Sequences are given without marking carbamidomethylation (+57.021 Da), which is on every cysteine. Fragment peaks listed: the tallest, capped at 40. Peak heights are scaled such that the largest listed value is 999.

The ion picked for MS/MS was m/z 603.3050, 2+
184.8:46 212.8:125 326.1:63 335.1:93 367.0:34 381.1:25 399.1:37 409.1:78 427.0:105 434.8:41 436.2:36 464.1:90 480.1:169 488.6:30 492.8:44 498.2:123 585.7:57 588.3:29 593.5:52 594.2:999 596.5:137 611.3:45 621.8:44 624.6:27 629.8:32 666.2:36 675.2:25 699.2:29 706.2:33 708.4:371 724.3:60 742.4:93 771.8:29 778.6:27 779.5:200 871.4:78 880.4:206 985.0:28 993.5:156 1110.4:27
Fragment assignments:
b2	212.8
b3	326.1
y3	335.1
a4	399.1
b4-H2O	409.1
b4	427.0
y4	464.1
b5-H2O	480.1
b5	498.2
precursor-H2O²⁺	594.2
b6	611.3
y6	708.4
b7-H2O	724.3
b7	742.4
y7	779.5
b8	871.4
y8	880.4
y9	993.5
Putative peptide: PDLTAIMETSK, almost certain
Modifications: none
Error: -4.6 ppm
Share of listed intensity explained: 78%
Backbone bonds with an ion: 7 of 10
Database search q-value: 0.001
From protein: Peptidyl-prolyl cis-trans isomerase (ppiA, K0NAG6)
Protein's organism: Desulfobacula toluolica
Order taken from the database: P1-D2, T9-K11

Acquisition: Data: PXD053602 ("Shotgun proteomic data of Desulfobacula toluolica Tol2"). The sample is from Desulfobacula toluolica Tol2. The peptides result from digestion with trypsin. What were the spectra measured on? Bruker Daltonics amaZon series. Fragment m/z values are accurate only to about 0.5.